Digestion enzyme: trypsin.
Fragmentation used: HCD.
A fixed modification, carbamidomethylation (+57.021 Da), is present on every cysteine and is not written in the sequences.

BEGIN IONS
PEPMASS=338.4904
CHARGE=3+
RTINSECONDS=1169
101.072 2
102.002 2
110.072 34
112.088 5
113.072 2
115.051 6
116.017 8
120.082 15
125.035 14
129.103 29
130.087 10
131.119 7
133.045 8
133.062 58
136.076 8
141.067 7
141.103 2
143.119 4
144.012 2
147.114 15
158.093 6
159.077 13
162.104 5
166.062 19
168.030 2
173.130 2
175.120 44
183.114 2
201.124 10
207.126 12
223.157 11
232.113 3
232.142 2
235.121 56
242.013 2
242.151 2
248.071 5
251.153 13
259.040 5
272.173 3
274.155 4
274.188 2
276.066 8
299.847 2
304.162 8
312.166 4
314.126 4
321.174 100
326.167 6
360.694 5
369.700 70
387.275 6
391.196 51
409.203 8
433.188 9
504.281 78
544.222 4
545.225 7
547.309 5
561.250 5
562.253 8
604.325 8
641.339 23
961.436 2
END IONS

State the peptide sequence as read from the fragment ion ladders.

Charge 3+ and m/z 338.4904 put the neutral mass of the precursor at 1012.449 Da.

y series read C-terminus first; origin at water plus a proton (19.018):
y1 175.120: +156.102 = R
y2 304.162: +129.042 = tentatively E
y3 391.196: +87.034 = S
y4 504.281: +113.085 = L/I
y5 641.339: +137.058 = H
The last y ion falls 372.12 short of MH+, which corresponds to a gap that this step does not resolve

These steps get as far as [372.12 Da]HLS[129.042 Da]R, leaving the gaps open. L is written for L/I.

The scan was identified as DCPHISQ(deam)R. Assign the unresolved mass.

The gap of 372.12 is DC(cam)P, calculated 372.110.
The gap of 129.042 is Q(deam), calculated 129.043.
Whole peptide: calculated 1012.440 Da, measured 1012.449.

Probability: 99%
Fragment ions:
- Imm-H, 110.07
- Imm-R-NH3, 112.09
- Imm-C(cam), 133.05
- y1-NH3, 158.09
- int. IS-CO, 173.13
- y1, 175.12
- int. IS-H2O, 183.11
- int. IS, 201.12
- int. PH-CO, 207.13
- int. HI-CO, 223.16
- int. PH, 235.12
- a2, 248.07
- int. HI, 251.15
- b2, 276.07
- y2, 304.16
- y5-H2O(2+), 312.17
- y5(2+), 321.17
- y6-H2O(2+), 360.69
- y6(2+), 369.70
- y3, 391.20
- y4, 504.28
- y5, 641.34